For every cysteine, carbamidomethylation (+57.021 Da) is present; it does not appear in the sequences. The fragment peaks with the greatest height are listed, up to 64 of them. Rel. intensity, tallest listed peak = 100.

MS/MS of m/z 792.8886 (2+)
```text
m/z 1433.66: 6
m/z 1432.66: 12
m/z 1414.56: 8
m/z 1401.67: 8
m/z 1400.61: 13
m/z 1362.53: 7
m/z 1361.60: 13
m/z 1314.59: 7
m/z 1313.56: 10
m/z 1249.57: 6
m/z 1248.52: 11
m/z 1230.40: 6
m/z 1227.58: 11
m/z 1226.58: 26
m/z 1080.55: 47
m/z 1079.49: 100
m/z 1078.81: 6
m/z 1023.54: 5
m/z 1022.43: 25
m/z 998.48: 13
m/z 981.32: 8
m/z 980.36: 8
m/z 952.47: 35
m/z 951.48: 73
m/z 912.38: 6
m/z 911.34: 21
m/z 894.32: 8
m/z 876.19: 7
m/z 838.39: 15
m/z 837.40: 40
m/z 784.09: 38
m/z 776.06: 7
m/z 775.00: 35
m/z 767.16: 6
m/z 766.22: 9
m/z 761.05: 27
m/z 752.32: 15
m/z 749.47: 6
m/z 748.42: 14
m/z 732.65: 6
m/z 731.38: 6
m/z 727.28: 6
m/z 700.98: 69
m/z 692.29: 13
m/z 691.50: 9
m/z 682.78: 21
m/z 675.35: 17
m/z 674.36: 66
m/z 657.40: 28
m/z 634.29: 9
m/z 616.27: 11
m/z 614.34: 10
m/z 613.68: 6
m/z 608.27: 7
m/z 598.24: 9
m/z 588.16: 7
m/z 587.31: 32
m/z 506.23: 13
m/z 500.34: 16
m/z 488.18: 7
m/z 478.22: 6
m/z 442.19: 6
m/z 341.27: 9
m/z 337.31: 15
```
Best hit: ALSSM[Oxidation]GANYSSYLAK[Label:13C(6)]
Est. probability: 99%
Modifications: oxidation on M5 and a heavy SILAC label on K15
Formula: C62[13C]6H107N17O24S
Monoisotopic mass: 1583.7597 Da
Precursor mass error: +1.9 ppm
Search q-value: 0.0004
Species: Mus musculus
Measured neutral mass: 1583.763 Da
Order not shown by the fragments: A1-L2
Matched peaks: y3 337.31, b4-H2O 341.27, a5 478.22, b5-H2O 488.18, y4 500.34, b5 506.23, y5 587.31, y5 isotope 588.16, b7-H2O 616.27, b7 634.29, y6-NH3 or y12²⁺ 657.40, y6 674.36, y6 isotope 675.35, y13²⁺ 700.98, b8-NH3 731.38, b8 748.42, b8 isotope 749.47, p-H2O²⁺ 784.09, y7 837.40, y7 isotope 838.39, b9-NH3 894.32, b9 911.34, b9 isotope 912.38, y8 951.48, y8 isotope 952.47, b10-H2O 980.36, b10 998.48, y9 1022.43, y9 isotope 1023.54, y10 1079.49, y10 isotope 1080.55, y11 1226.58, y11 isotope 1227.58, b12-H2O 1230.40, b12 1248.52, b12 isotope 1249.57, y12 1313.56, y12 isotope 1314.59, b13 1361.60, b13 isotope 1362.53, y13 1400.61, y13 isotope 1401.67, b14-H2O 1414.56, b14 1432.66, b14 isotope 1433.66

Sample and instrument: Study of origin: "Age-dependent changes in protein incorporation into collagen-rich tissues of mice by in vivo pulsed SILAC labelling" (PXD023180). The sample was sourced from Mus musculus. Conditions of this sample: treatment: pulsed SILAC heavy lysine diet. Proteolysis: trypsin. MS2 fragmentation method: CID. MS2 resolution: low (0.5 m/z tolerance).